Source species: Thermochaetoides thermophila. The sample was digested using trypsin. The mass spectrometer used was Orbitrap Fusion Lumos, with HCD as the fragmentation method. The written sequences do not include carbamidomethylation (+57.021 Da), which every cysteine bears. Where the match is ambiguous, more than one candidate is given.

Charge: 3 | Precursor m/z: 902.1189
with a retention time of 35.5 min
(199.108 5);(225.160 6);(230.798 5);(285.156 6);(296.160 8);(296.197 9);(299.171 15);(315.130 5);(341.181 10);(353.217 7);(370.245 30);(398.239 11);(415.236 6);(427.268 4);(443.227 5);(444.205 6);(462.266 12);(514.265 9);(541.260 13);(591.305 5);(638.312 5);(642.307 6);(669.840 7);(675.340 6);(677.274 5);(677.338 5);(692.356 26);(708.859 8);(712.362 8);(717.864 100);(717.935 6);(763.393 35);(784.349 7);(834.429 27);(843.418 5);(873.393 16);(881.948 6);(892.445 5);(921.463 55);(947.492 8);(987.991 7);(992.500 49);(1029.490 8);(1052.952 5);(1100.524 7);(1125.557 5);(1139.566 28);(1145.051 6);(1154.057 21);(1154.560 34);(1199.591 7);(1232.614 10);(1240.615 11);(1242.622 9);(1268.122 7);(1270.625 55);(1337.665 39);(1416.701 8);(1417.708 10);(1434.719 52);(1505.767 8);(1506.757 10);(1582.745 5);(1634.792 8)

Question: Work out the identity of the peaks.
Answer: 717.86 (y14++); 921.46 (y9); 1270.63 (b14); 1434.72 (y14); 992.50 (y10); 1337.67 (y13); 763.39 (y7); 1154.56 (y23++ 13C); 370.25 (a5); 1139.57 (y11); 834.43 (y8); 692.36 (y6); 1154.06 (y23++); 299.17 (b4); 541.26 (internal PDKEA); 462.27 (y4); 1240.62 (y12); 398.24 (b5); 341.18 (internal PDK); 1506.76 (y15 13C); 1417.71 (y14-H2O 13C); 514.27 (internal PPTFA); 296.16 (y5++); 1634.79 (y16); 1505.77 (y15); 712.36 (b9-H2O); 1416.70 (y14-H2O); 708.86 (y14-H2O++); 987.99 (y19++); 1199.59 (b13); 881.95 (y17++); 285.16 (internal AGVG); 1145.05 (y23-H2O++); 444.21 (internal DKEA); 591.31 (y5); 443.23 (internal PPTF); 199.11 (internal TP); 638.31 (internal PDKEAP); 892.45 (b19++)

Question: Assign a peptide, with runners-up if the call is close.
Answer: GLAGVGSSTPDKEAPPTFASAATETSVR (confidence 99%)

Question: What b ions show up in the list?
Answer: b4, b5, b13, b14 and b19.

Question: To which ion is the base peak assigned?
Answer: The signal at m/z 717.864 is annotated y14++: the last 14 residues (PPTFASAATETSVR), charge 2+.